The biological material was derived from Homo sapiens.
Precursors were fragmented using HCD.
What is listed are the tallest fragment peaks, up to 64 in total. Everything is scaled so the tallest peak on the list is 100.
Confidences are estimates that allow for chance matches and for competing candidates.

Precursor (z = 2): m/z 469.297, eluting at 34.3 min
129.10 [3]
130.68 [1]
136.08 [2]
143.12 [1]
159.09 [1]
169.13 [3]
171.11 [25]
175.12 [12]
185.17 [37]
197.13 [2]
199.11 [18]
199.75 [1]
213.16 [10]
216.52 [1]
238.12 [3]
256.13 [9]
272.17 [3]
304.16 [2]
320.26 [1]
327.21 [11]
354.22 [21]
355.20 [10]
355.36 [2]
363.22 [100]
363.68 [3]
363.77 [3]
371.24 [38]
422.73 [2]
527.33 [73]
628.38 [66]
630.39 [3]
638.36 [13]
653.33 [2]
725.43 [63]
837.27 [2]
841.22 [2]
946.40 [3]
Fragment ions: y1+ +R = 175.12, y3+ +PV = 371.24, y5+ +GV = 527.33, y6+ +T = 628.38, y7+ +P = 725.43, y7++ = 363.22, b2+ +LV = 213.16, y3-NH3+ = 354.22, a2+ = 185.17, int VP-CO = 169.13, int PT-CO = 171.11, int VP = 197.13, int PT = 199.11, int PTG-H2O = 238.12, int PTG = 256.13, int VPTG = 355.20
Proposed peptide: LVPTGVPVR [very high, 99%]
Formula: C43H76N12O11 | Bond coverage: 5 of 8 | Observed mass: 936.579 Da | Residues whose order the peaks leave open: L1-V2, G5-V6, P7-V8